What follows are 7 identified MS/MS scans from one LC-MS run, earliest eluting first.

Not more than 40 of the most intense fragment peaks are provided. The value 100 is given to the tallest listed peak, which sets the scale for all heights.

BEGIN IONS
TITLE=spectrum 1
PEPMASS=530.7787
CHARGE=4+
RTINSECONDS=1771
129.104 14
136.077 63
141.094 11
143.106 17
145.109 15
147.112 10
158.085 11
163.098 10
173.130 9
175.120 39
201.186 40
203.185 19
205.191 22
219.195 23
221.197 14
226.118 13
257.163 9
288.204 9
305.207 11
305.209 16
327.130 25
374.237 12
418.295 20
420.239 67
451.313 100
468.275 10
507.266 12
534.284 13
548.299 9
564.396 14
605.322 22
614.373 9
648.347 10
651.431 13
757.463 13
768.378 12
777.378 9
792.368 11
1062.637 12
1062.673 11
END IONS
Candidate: (itraq8)-DSESSPNDFSVSLK(itraq8) (confidence 90%)
PTMs: an iTRAQ 8-plex tag on the N-terminus and an iTRAQ 8-plex tag on K14
Error: -1.8 ppm
Cleavages seen: 5 of 13
Protein match: Cytoplasmic protein (NCK1, A0ABI7Z6D3)
Fragment ions: 451.313 is y1, 564.396 is y2, 651.431 is y3, 420.239 is b1, 507.266 is b2, 305.209 is whole tag

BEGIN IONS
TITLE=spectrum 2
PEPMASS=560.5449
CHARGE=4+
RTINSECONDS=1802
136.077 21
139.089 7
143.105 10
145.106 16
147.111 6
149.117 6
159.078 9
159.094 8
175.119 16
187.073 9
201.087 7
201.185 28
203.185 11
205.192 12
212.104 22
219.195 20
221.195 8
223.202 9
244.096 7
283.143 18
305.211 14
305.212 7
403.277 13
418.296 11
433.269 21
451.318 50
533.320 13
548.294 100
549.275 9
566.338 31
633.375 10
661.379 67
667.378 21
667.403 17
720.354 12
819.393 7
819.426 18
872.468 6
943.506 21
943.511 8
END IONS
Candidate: (itraq8)-QDLPNAMNAAEITDK(itraq8) (confidence 90%)
PTMs: an iTRAQ 8-plex tag on the N-terminus and an iTRAQ 8-plex tag on K15
Error: -12.1 ppm
Cleavages seen: 8 of 14
Fragment ions: 451.318 is y1, 566.338 is y2, 667.403 is y3, 433.269 is b1, 548.294 is b2, 661.379 is b3, 872.468 is b5, 943.511 is b6, 633.375 is a3, 201.087 is internal AE, 305.211 is whole tag

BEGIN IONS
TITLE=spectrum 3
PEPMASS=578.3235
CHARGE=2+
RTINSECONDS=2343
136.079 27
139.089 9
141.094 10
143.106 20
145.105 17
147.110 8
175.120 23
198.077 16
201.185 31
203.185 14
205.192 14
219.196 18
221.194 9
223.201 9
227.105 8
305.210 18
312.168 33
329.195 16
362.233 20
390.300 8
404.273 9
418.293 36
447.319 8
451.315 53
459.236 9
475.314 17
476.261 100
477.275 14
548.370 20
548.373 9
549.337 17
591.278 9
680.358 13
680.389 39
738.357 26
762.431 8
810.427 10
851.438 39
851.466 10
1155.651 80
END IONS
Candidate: (itraq8)-LFDFPGR (confidence 99%)
PTMs: an iTRAQ 8-plex tag on the N-terminus
Error: -5.8 ppm
Cleavages seen: 5 of 6
Protein match: Regulator of chromosome condensation 2 (RCC2, A0ABI8AE57)
Fragment ions: 175.120 is y1, 329.195 is y3, 476.261 is y4, 591.278 is y5, 738.357 is y6, 418.293 is b1, 680.389 is b3, 312.168 is y3-17, 459.236 is y4-17, 390.300 is a1, 1155.651 is prec, 305.210 is whole tag

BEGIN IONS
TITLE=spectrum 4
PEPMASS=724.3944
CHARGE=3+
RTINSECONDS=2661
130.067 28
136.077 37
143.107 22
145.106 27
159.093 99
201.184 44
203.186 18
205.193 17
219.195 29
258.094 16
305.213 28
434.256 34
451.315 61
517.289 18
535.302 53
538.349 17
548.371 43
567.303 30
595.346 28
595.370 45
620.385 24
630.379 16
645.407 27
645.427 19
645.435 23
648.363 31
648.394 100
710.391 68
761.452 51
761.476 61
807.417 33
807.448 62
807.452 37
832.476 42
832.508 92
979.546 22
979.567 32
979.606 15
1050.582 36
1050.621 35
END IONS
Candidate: (itraq8)-ETIIAFAWEPNGSK(itraq8) (confidence 90%)
PTMs: an iTRAQ 8-plex tag on the N-terminus and an iTRAQ 8-plex tag on K14
Error: -12.4 ppm
Cleavages seen: 10 of 13
Protein match: Eukaryotic translation initiation factor 3 subunit B (EIF3B, A0ABI7W587)
Fragment ions: 451.315 is y1, 538.349 is y2, 595.370 is y3, 434.256 is b1, 535.302 is b2, 648.394 is b3, 761.476 is b4, 832.508 is b5, 979.567 is b6, 1050.621 is b7, 517.289 is b2-18, 630.379 is b3-18, 620.385 is a3, 159.093 is imm W, 305.213 is whole tag

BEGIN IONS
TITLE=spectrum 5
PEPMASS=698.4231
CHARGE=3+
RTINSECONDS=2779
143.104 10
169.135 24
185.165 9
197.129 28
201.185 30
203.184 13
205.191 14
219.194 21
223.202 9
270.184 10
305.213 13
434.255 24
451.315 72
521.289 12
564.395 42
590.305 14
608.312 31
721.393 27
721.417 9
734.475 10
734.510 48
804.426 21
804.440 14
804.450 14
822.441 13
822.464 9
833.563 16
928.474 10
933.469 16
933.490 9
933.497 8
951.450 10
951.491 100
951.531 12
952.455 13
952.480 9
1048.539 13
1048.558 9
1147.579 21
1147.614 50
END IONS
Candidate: (itraq8)-ESSLTEPVIVGLLK(itraq8) (confidence 99%)
PTMs: an iTRAQ 8-plex tag on the N-terminus and an iTRAQ 8-plex tag on K14
Error: -6.2 ppm
Cleavages seen: 12 of 13
Protein match: Serine/threonine-protein phosphatase 2A 56 kDa regulatory subunit (PPP2R5D, A0ABI8AGV4)
Fragment ions: 451.315 is y1, 564.395 is y2, 734.510 is y4, 833.563 is y5, 434.255 is b1, 521.289 is b2, 608.312 is b3, 721.393 is b4, 822.441 is b5, 951.491 is b6, 1048.539 is b7, 1147.614 is b8, 734.475 is y11-18^2, 590.305 is b3-18, 804.440 is b5-18, 933.490 is b6-18, 197.129 is internal PV, 305.213 is whole tag

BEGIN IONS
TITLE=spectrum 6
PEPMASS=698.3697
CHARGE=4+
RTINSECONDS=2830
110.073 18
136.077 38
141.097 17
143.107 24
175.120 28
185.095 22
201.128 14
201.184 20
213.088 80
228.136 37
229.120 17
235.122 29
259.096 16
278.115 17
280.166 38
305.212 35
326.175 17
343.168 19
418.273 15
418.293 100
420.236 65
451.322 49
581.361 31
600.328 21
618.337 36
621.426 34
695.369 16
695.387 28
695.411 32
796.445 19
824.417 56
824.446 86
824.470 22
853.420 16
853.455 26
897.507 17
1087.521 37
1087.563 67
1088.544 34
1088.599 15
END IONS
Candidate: (itraq8)-IYNEIPDINLDVPHSYSVLER (confidence 90%)
PTMs: an iTRAQ 8-plex tag on the N-terminus
Error: -1.6 ppm
Cleavages seen: 7 of 20
Protein match: Programmed cell death protein 4 (PDCD4, A0ABI7W1L7)
Fragment ions: 175.120 is y1, 853.455 is y7, 1087.563 is y9, 418.293 is b1, 581.361 is b2, 695.411 is b3, 824.446 is b4, 326.175 is internal IPD, 110.073 is imm H, 136.077 is imm Y, 305.212 is whole tag

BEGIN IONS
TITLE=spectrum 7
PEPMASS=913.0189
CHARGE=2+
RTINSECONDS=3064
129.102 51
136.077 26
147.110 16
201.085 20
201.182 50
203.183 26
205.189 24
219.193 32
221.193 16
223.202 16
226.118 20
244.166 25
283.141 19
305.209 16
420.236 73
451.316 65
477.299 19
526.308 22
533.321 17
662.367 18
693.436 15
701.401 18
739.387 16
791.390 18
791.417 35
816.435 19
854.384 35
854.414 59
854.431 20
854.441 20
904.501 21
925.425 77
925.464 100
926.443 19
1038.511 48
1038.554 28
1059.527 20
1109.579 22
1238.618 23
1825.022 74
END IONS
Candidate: (itraq8)-DIEEIIDELK(itraq8) (confidence 99%)
PTMs: an iTRAQ 8-plex tag on the N-terminus and an iTRAQ 8-plex tag on K10
Error: -6.0 ppm
Cleavages seen: 7 of 9
Protein match: NADH dehydrogenase [ubiquinone] flavoprotein 2, mitochondrial (NDUFV2, A0ABI7WAG3)
Fragment ions: 451.316 is y1, 693.436 is y3, 420.236 is b1, 533.321 is b2, 662.367 is b3, 791.417 is b4, 904.501 is b5, 1825.022 is prec, 305.209 is whole tag

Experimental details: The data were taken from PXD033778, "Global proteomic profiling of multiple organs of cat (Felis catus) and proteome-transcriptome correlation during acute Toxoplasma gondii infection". Species: Felis catus. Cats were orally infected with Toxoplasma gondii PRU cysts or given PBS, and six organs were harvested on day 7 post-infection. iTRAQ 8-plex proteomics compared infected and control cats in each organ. Experimental condition: time: 7 days post-infection. Proteins were digested with trypsin. MS/MS acquired on TripleTOF 5600.